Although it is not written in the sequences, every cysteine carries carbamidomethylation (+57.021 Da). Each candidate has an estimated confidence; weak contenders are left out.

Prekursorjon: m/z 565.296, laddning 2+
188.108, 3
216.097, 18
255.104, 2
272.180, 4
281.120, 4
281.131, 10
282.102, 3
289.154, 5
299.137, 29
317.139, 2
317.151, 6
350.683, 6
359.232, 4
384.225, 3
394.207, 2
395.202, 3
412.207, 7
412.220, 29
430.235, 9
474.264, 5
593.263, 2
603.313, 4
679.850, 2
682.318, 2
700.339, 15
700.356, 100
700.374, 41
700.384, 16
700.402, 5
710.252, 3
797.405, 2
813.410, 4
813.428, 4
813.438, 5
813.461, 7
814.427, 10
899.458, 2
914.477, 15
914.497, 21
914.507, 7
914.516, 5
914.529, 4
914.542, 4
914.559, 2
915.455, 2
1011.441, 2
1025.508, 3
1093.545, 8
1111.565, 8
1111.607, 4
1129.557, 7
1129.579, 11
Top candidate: NTTIPEELGR
ID confidence: 0.99
Calculated mass: 1128.5775 Da; Share of listed intensity explained: 51%; Precursor neutral mass: 1128.577 Da
Peak assignments:
474.264,y4
603.313,y5
700.356,y6
350.683,y6++
813.438,y7
914.497,y8
216.097,b2
317.151,b3
430.235,b4
299.137,b3-H2O
412.220,b4-H2O
289.154,a3
1129.579,precursor

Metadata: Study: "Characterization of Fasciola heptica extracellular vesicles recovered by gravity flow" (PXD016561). Biological source: Fasciola hepatica. Experimental condition: material: extracellular vesicles from excretory-secretory products; time: adult stage, 5 h culture; extract: gravity flow dialysis isolation. Digestion: trypsin.